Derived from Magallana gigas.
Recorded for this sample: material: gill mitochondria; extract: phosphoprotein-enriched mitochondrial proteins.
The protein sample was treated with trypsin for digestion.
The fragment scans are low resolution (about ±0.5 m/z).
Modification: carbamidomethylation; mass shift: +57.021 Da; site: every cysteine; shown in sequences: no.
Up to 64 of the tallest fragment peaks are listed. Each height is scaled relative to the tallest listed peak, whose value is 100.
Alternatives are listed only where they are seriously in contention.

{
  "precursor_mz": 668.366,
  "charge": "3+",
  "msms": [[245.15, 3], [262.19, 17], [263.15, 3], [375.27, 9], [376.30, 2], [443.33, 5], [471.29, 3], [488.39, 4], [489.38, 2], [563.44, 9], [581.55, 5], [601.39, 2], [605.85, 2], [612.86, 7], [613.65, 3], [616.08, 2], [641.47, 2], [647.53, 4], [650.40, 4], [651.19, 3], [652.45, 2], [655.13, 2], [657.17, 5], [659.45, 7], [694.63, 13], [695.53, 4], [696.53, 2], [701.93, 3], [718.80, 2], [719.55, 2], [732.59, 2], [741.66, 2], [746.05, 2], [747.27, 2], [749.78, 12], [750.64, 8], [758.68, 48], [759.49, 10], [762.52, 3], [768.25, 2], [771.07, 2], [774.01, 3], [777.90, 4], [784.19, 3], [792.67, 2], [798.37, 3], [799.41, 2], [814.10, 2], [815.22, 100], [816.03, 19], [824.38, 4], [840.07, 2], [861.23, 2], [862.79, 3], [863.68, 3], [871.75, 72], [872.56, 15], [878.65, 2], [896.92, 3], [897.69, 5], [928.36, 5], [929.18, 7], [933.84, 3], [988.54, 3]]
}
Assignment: FNIIQYVHPEIQNLFK (99%)
Chemical formula: C96H143N23O24 | Bond coverage: 6 of 15 | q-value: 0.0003 | Neutral mass: 2002.076 Da | Stretches of unproven order: F1-N2, Y6-V7, P9-K16
What each peak is:
| m/z | ion |
|---|---|
| 988.54 | y8 |
| 563.44 | y9^2+ |
| 694.63 | y11^2+ |
| 758.68 | y12^2+ |
| 815.22 | y13^2+ |
| 871.75 | y14^2+ |
| 262.19 | b2 |
| 375.27 | b3 |
| 488.39 | b4 |
| 878.65 | b7 |
| 471.29 | b4-NH3 |
| 749.78 | y12-H2O^2+ or y12-NH3^2+ |
| 376.30 | b3 isotope |